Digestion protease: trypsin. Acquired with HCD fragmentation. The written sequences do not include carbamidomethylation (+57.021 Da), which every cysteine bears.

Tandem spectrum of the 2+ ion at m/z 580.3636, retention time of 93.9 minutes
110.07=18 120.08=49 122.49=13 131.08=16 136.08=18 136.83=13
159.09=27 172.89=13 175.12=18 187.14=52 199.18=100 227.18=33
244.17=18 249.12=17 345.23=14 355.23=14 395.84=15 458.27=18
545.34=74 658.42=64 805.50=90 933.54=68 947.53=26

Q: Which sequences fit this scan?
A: LLQFLSIVAR
Assignment confidence: firm

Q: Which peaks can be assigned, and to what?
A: 120.08 (immonium F); 175.12 (y(1)); 199.18 (a(2)); 227.18 (b(2)); 345.23 (y(3)); 355.23 (b(3)); 458.27 (y(8)-H2O 2+); 545.34 (y(5)); 658.42 (y(6)); 805.50 (y(7)); 933.54 (y(8))